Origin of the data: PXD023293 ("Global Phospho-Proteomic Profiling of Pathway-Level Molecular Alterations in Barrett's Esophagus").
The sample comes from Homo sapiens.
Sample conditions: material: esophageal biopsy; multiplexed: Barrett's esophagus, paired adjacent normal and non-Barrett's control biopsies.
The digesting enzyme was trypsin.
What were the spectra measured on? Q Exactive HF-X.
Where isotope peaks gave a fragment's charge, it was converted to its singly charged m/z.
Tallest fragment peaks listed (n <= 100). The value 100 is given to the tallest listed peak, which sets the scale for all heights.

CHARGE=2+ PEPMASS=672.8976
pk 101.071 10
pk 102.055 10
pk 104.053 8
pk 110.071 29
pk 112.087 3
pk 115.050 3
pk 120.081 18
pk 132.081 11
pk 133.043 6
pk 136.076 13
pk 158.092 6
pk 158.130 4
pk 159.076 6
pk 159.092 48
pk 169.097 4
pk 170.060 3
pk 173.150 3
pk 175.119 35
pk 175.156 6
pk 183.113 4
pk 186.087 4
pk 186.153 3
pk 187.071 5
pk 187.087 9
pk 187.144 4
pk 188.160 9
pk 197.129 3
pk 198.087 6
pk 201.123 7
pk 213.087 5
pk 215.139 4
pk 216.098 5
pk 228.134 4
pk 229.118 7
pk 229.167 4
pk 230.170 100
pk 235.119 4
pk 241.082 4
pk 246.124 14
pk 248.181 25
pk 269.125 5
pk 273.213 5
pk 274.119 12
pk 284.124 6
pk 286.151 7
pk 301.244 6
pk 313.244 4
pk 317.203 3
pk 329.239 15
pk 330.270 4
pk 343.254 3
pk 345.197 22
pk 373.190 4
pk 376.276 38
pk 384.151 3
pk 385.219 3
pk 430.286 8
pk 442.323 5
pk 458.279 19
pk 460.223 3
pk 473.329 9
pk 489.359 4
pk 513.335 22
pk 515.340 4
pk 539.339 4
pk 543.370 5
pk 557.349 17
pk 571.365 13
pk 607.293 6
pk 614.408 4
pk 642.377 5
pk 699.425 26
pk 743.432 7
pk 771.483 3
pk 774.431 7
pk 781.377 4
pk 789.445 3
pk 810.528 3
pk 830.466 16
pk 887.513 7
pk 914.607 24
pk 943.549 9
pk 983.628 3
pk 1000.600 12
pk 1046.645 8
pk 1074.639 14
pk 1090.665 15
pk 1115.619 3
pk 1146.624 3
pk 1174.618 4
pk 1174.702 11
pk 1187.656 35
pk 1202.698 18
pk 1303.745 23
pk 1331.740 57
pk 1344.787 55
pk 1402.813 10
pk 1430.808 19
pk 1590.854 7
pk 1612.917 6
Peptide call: (tmt)-DLIQMLVQR (prob. 99%)
Modifications: a TMT 6/10/11-plex tag on the N-terminus | Chemical formula: C56[13C]4H106N15[15N]O16S | Calculated mass: 1343.7798 Da | Error: +0.6 ppm | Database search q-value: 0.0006 | Observed mass: 1343.781 Da | Order not fixed by the main ion series: V7-Q8
Fragment assignments: 230.170 is whole tag | 1344.787 is precursor | 175.119 is y(1) | 699.425 is b(4) | 345.197 is b(1) | 458.279 is b(2) | 830.466 is b(5) | 571.365 is b(3) | 1000.600 is y(8) | 101.071 is Imm-Q | 943.549 is b(6) | 104.053 is Imm-M | 430.286 is a(2) | 774.431 is y(6) | 286.151 is y(2)-NH3 | 887.513 is y(7) | 158.092 is y(1)-NH3 | 543.370 is a(3) | 112.087 is Imm-R-NH3 | 317.203 is a(1) | 385.219 is y(3)-NH3